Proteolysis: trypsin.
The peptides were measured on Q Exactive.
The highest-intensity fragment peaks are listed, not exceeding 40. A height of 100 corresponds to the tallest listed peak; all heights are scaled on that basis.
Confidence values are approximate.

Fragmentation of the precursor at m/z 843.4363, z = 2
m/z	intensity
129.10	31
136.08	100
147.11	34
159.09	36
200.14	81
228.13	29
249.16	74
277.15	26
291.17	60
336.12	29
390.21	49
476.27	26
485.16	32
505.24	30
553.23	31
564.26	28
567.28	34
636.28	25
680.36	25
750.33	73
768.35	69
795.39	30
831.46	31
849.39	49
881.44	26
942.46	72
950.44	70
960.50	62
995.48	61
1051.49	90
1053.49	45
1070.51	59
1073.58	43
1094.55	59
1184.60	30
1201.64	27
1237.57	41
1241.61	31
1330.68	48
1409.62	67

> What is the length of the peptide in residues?
14 residues in total.

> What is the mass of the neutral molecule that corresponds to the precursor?
It comes to 1684.858 Da, via (m/z − 1.00728) × 2.

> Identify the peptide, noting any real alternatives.
NIQEQLENLQSELK, probability 99%

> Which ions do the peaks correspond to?
129.10 -> y1-H2O, 147.11 -> y1, 200.14 -> a2, 228.13 -> b2, 476.27 -> y4, 831.46 -> y7, 960.50 -> y8, 1073.58 -> y9, 1184.60 -> y10-NH3, 1201.64 -> y10, 1330.68 -> y11
Likely co-fragmented peptide: EDSNGIQFDIFESGK, 2+, precursor 843.38. Ions: 291.17 -> y3, 567.28 -> y5, 680.36 -> y6, 795.39 -> y7, 942.46 -> y8, 1070.51 -> y9